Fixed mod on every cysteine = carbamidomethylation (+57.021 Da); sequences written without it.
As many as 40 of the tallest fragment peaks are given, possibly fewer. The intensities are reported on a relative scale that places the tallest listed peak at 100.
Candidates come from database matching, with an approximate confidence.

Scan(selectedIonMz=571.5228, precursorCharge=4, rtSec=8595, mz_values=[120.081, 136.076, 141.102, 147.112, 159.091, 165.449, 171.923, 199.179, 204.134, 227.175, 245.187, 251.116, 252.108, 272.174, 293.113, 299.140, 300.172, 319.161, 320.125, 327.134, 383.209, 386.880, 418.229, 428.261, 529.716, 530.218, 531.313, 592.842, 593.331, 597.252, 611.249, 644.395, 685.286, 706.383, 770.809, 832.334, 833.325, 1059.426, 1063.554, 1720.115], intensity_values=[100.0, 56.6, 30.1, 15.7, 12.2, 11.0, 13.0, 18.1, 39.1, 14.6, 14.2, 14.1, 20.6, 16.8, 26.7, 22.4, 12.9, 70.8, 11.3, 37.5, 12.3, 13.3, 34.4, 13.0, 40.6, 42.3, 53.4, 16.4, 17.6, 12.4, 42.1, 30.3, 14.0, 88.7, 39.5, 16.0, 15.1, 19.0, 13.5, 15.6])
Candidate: NHPHWCPEYFGDVILVN(deam)GK [99%]
Theoretical neutral mass: 2282.0579 Da
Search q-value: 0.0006
Protein: Plastocyanin-like domain-containing protein (LOC112273318, A0A2K1IW34)
Measured neutral mass: 2282.062 Da
Assignments: 120.081: Imm-F | 136.076: Imm-Y | 147.112: y1 | 159.091: Imm-W | 199.179: internal-IL-CO | 204.134: y2 | 227.175: internal-IL | 252.108: b2 | 293.113: internal-EY | 319.161: y3 | 320.125: internal-FGD | 418.229: y4 | 529.716: b8 2+ | 530.218: b8 2+ isotope | 531.313: y5 | 611.249: b9 2+ | 644.395: y6 | 770.809: b12 2+ | 832.334: b6

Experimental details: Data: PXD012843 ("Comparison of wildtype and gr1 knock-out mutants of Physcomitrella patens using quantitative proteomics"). The sample was prepared from Physcomitrium patens. The protein sample was treated with trypsin for digestion. MS2 spectra: HCD, acquired on Q Exactive.